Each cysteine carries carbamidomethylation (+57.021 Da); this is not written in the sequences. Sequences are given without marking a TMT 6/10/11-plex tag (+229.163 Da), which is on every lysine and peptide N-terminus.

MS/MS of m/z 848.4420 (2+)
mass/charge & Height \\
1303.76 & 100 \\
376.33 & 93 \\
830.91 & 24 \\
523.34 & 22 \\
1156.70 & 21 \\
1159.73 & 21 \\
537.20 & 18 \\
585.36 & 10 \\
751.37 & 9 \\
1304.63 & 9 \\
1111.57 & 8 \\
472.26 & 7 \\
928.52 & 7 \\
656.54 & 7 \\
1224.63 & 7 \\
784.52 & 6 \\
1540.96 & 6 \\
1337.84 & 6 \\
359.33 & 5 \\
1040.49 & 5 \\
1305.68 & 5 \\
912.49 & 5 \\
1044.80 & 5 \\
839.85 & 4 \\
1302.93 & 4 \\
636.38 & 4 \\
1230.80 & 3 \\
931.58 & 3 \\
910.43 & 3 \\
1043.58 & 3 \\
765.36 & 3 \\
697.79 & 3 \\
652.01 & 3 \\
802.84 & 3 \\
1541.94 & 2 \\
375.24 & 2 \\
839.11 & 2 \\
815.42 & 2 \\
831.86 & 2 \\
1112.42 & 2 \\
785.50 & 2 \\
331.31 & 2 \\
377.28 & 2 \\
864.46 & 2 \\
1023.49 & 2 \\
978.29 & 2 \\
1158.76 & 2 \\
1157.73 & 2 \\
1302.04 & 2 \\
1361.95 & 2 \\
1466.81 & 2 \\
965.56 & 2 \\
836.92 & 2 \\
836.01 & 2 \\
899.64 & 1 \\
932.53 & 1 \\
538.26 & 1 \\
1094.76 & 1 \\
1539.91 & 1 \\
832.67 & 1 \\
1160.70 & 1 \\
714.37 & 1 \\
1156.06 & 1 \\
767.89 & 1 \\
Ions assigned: 537.20: y4 | 765.36: y6 +LD | 912.49: y7 +F | 1040.49: y8 +Q | 1111.57: y9 +A | 1224.63: y10 +L | 1337.84: y11 +L | 359.33: b1 +E | 472.26: b2 +L | 585.36: b3 +L | 656.54: b4 +A | 784.52: b5 +Q | 931.58: b6 +F | 1044.80: b7 +L | 1159.73: b8 +D | 1230.80: b9 +A | 538.26: y4 M+1 | 785.50: b5 M+1 | 932.53: b6 M+1 | 1112.42: y9 M+1 | 1160.70: b8 M+1
Possible peptides:
  ELLAQFLDAMCR: 0.99
PTMs: only the fixed ones; Calculated mass: 1694.8687 Da; Precursor mass error: +0.4 ppm; Explained intensity: 26%; Species: Paratrimastix pyriformis

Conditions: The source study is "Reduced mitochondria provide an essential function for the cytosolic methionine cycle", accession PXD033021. The sample comes from Paratrimastix pyriformis. Sample conditions: material: cells; tmt channels: differential centrifugation subcellular fractions (LOPIT). Cleaved with trypsin. Instrument: Orbitrap Fusion; fragmentation: CID. Low-resolution MS/MS; allow 0.5 m/z on fragment masses.